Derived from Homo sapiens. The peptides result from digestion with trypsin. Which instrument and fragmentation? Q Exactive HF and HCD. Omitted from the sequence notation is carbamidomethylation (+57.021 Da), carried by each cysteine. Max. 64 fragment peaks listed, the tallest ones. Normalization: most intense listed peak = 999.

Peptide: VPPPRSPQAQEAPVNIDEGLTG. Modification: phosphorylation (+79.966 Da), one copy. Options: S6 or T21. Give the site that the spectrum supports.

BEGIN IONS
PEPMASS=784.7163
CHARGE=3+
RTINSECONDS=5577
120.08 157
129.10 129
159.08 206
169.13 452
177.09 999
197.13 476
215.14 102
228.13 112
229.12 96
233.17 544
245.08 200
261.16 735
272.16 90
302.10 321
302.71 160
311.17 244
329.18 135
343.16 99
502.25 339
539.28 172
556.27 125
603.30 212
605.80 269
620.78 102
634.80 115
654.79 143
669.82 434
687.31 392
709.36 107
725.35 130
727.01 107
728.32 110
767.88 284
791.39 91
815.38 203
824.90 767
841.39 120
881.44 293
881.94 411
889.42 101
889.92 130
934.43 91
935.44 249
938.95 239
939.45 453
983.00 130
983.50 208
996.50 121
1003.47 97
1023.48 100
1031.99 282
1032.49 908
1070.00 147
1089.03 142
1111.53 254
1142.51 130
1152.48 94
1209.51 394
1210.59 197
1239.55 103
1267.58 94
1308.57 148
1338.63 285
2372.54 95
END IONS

So it is S6: VPPPRS[Phospho]PQAQEAPVNIDEGLTG. The site that agrees with y2 at 177.09, b15++ at 824.90 and b8 at 939.45 is S6 and not T21.

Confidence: very high, 99%
Assigned peaks:
y2-H2O: 159.08
a2: 169.13
y2: 177.09
b2: 197.13
y3-H2O: 272.16
int DEG: 302.10
int PVN: 311.17
y4-H2O: 329.18
int NID: 343.16
int PVNID: 539.28
b12++: 669.82
b14++: 767.88
b15++: 824.90
b16++: 881.44
b16++ isotope: 881.94
b17++: 938.95
b8: 939.45
b19-H3PO4++: 983.00
b19-H3PO4++ isotope: 983.50
y10-H2O: 996.50
b18++: 1003.47
b19-NH3++: 1023.48
b19++: 1031.99
y20-NH3++: 1070.00
b11: 1267.58
b12: 1338.63